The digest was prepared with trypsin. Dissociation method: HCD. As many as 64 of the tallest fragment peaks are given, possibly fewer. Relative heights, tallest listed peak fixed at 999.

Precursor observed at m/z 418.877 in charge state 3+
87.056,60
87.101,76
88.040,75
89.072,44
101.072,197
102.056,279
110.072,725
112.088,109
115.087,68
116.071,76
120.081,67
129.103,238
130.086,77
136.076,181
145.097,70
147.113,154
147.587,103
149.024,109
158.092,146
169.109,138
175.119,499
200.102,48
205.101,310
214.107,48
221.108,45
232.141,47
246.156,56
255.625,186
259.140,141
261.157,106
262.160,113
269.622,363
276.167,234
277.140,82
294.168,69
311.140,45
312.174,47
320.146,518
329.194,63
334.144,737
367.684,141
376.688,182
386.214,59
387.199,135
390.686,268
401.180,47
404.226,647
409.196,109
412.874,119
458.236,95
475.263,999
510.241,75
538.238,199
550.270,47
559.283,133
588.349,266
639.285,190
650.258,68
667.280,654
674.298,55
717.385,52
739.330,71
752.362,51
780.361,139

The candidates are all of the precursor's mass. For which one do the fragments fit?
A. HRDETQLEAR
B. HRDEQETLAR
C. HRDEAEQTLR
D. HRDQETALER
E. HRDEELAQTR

Select E (HRDEELAQTR). How many b and y ions does each candidate match? 12 for A, 10 for B, 9 for C, 6 for D and 17 for E.

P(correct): 99%
Annotated peaks: imm. D (88.04), imm. Q (101.07), imm. E (102.06), imm. H (110.07), imm. R-NH3 (112.09), b2²⁺ (147.59), y1-NH3 (158.09), y1 (175.12), AQ internal (200.10), b3²⁺ (205.10), y2-NH3 (259.14), b4²⁺ (269.62), y2 (276.17), b2-NH3 (277.14), b2 (294.17), b5²⁺ (334.14), y3-H2O (386.21), y3-NH3 (387.20), b6²⁺ (390.69), RDE internal (401.18), y3 (404.23), b3 (409.20), precursor-H2O³⁺ (412.87), y4-NH3 (458.24), y4 (475.26), a4 (510.24), b4 (538.24), y9²⁺ (559.28), y5 (588.35), a5 (639.29), b5-NH3 (650.26), b5 (667.28), y6 (717.39), b6 (780.36)